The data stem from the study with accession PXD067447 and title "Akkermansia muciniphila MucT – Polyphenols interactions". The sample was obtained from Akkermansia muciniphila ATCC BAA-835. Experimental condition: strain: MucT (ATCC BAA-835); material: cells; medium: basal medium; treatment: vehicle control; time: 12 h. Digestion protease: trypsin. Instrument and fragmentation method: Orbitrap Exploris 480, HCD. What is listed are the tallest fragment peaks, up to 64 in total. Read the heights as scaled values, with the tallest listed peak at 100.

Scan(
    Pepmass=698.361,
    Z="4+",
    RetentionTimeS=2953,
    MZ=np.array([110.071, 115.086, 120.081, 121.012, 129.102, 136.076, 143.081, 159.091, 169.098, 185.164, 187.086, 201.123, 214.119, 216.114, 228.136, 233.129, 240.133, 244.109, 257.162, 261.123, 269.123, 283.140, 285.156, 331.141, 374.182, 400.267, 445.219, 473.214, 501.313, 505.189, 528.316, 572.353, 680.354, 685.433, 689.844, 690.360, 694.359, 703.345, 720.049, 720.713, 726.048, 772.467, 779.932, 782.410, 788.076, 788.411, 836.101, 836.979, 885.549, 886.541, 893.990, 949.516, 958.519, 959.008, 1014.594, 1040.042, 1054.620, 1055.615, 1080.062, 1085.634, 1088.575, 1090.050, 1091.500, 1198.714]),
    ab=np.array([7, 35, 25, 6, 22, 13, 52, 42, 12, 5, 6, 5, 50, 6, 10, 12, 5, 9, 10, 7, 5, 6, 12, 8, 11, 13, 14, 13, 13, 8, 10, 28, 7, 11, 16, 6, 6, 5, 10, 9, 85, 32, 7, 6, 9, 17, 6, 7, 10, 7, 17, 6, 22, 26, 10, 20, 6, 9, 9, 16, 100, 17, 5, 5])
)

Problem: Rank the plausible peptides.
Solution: AAAASGWPYEDLCEKIAELSLATPRK (very strong)

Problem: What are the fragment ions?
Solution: 1088.575 (y19^2), 726.048 (y19^3), 143.081 (b2), 214.119 (b3), 159.091 (immonium W), 115.086 (a2), 772.467 (y7), 572.353 (y5), 958.519 (y17^2), 129.102 (y1-H2O), 1040.042 (y18^2), 893.990 (y16^2), 788.411 (y20^3 13C), 1085.634 (y10), 136.076 (immonium Y), 501.313 (y4), 400.267 (y3), 233.129 (int(PY-CO)), 285.156 (b4), 685.433 (y6), 885.549 (y8), 257.162 (a4), 1014.594 (y9), 1080.062 (y19-NH3^2), 788.076 (y20^3), 244.109 (int(GW)), 505.189 (int(PYED)), 331.141 (int(SGW)), 261.123 (int(PY)), 779.932 (y14^2), 949.516 (y17-H2O^2), 216.114 (int(GW-CO)), 836.101 (y22^3), 1198.714 (y11), 201.123 (int(LS))

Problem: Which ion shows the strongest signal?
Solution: That's y19^2 at m/z 1088.575, in other words the last 19 residues (PYEDLCEKIAELSLATPRK), charge 2+.

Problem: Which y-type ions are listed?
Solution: y3, y4, y5, y6, y7, y8, y9, y10, y11, y14, y16, y17, y18, y19, y20 and y22.

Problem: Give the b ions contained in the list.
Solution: b2, b3 and b4.